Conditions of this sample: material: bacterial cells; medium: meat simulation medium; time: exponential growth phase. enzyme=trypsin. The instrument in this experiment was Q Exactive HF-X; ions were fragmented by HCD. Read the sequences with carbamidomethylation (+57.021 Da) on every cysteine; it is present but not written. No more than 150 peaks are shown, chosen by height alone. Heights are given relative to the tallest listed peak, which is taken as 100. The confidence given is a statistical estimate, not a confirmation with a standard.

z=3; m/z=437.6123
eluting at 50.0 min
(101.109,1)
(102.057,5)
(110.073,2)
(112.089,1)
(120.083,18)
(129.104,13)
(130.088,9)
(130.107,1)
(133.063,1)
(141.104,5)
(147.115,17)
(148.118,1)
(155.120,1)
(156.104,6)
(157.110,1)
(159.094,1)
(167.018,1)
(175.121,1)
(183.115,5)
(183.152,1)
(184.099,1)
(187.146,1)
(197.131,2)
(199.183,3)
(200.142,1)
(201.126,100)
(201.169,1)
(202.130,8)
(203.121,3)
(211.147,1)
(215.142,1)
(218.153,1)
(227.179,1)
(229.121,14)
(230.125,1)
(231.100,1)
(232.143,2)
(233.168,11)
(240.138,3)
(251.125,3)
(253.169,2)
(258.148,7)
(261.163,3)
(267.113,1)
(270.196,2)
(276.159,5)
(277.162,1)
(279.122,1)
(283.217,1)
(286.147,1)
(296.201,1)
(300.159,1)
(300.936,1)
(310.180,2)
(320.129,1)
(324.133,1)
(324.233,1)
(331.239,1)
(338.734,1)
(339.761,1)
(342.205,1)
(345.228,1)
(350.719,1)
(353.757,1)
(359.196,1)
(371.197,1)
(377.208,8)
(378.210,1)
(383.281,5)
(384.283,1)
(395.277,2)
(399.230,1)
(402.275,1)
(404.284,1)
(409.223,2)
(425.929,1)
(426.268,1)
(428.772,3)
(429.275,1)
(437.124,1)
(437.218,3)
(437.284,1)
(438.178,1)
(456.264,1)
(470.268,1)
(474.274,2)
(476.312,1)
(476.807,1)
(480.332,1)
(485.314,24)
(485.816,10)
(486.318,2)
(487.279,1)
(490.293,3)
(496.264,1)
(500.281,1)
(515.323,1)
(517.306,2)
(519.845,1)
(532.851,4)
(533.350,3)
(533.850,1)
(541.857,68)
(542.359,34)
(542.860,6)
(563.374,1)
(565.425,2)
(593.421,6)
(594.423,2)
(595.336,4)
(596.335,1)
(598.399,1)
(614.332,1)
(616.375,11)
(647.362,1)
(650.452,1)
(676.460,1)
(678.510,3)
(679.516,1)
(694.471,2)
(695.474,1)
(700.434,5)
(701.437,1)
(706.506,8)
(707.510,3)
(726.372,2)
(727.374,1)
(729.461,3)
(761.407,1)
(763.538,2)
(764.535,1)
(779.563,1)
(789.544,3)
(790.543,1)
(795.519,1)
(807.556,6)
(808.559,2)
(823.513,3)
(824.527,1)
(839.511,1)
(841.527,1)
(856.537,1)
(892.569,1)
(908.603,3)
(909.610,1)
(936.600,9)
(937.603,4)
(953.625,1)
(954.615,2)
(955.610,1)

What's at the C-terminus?
Lysine [K].

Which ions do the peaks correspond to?
201.126 = a2, 541.857 = y9++, 542.359 = y9++ iso1, 485.314 = y8++, 147.115 = y1, 229.121 = b2, 129.104 = y1-H2O, 485.816 = y8++ iso1, 130.088 = y1-NH3, 202.130 = a2 iso1, 377.208 = y3, 258.148 = y2-H2O, 542.860 = y9++ iso2, 102.057 = Imm-E, 383.281 = ILR internal, 276.159 = y2, 700.434 = y6, 532.851 = y9-H2O++, 199.183 = II-CO internal, 428.772 = y7++, 490.293 = y4, 533.350 = y9-H2O++ iso1, 486.318 = y8++ iso2, 270.196 = LR internal, 197.131 = IT-H2O internal, 230.125 = b2 iso1, 701.437 = y6 iso1, 227.179 = II internal, 211.147 = PI internal, 476.312 = y8-H2O++, 231.100 = TE internal, 480.332 = ILRP internal, 429.275 = y7++ iso1, 384.283 = ILR internal iso1, 378.210 = y3 iso1, 183.152 = PI-CO internal, 350.719 = y6++, 342.205 = b3, 215.142 = IT internal, 533.850 = y9-H2O++ iso2, 187.146 = IT-CO internal, 856.537 = y7, 598.399 = y10++, 839.511 = y7-NH3, 112.089 = Imm-R-NH3, 324.233 = PII internal, 130.107 = y1-H2O iso1, 101.109 = Imm-K, 359.196 = y3-H2O, 148.118 = y1 iso1, 277.162 = y2 iso1

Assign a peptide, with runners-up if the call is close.
DIILRPIITEK, probability 0.99